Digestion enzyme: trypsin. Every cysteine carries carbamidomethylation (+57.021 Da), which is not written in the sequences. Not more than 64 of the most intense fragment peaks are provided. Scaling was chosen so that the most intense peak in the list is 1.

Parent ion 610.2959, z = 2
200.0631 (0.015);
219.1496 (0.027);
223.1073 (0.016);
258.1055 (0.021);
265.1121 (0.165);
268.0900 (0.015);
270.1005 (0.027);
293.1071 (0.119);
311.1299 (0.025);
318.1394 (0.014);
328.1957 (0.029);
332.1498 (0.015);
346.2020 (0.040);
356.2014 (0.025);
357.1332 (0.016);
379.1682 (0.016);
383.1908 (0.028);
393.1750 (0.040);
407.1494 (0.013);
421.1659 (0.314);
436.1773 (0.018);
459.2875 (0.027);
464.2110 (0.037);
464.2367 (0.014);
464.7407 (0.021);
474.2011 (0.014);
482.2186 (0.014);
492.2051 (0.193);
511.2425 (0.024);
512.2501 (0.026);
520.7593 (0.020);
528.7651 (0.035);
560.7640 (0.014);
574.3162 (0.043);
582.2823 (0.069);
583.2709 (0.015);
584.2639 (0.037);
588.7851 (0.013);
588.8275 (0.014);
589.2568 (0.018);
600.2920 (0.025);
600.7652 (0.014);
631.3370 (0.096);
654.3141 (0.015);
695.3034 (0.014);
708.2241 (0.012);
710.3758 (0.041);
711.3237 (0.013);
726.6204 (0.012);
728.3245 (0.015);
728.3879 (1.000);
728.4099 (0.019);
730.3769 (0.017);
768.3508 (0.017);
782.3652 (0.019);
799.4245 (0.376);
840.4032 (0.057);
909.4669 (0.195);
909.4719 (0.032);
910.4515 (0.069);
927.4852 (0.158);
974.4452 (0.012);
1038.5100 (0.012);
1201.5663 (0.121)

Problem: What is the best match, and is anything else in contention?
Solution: YEQAPGDIQAK, probability 0.99

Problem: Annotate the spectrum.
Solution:
  346.2020 y3
  459.2875 y4
  574.3162 y5
  631.3370 y6
  728.3879 y7
  799.4245 y8
  927.4852 y9
  528.7651 y10(2+)
  293.1071 b2
  421.1659 b3
  492.2051 b4
  589.2568 b5
  328.1957 y3-H2O
  710.3758 y7-H2O
  909.4719 y9-H2O
  910.4515 y9-NH3
  1038.5100 y10-H2O
  265.1121 a2
  393.1750 a3
  464.2110 a4
  258.1055 int EQ
  383.1908 int PGDI
  582.2823 int PGDIQA

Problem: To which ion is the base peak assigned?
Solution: Identity of m/z 728.3879: y7 - the last 7 residues (PGDIQAK), charge 1+.